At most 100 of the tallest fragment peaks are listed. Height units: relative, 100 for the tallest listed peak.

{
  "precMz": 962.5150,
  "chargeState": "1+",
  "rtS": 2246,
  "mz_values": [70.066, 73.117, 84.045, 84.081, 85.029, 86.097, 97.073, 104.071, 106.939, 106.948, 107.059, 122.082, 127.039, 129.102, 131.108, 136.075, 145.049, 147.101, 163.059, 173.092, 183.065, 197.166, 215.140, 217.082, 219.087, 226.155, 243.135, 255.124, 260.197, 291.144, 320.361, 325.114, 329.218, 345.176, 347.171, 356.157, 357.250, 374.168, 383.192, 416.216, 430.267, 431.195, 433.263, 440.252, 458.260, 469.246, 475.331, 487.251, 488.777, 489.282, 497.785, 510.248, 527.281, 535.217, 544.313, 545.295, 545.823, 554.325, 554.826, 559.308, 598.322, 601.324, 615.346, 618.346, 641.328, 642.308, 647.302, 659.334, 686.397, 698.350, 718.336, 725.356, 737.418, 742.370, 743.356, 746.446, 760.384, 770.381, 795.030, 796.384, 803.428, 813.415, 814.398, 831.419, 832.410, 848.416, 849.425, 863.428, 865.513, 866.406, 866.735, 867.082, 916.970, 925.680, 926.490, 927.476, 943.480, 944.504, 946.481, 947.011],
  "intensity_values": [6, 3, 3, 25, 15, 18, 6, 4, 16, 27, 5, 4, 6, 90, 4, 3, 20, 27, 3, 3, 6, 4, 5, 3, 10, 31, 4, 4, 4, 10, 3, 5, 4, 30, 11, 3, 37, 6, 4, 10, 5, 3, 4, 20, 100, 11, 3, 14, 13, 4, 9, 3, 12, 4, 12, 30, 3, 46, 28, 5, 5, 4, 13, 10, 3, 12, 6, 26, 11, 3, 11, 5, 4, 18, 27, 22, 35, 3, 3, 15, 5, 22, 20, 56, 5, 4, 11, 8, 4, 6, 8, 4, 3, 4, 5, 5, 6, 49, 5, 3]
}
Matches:
* SEKISNTAI - 99%
Chemical formula: C40H71N11O16; Theoretical neutral mass: 961.5080 Da; Bond coverage: 7 of 8; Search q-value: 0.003; From protein: Trifunctional purine biosynthetic protein adenosine-3 (GART, P22102); Organism: Homo sapiens; Neutral mass: 961.508 Da; Residues whose order the peaks leave open: S1-E2
Ion assignments:
618.35,y6
746.45,y7
217.08,b2
345.18,b3
458.26,b4
545.30,b5
659.33,b6
760.38,b7
831.42,b8
487.25,y5-H2O
601.32,y6-NH3
440.25,b4-H2O
527.28,b5-H2O
641.33,b6-H2O
642.31,b6-NH3
742.37,b7-H2O
743.36,b7-NH3
813.42,b8-H2O
814.40,b8-NH3
430.27,a4
803.43,a8
944.50,precursor-H2O
173.09,internal TA
329.22,internal KIS
374.17,internal SNTA
416.22,internal ISNT
84.05,immonium E-H2O
84.08,immonium K-NH3
86.10,immonium L/I

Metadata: The sample was sourced from Homo sapiens. The workflow contained no protease digestion step. The instrument in this experiment was Q Exactive; ions were fragmented by HCD.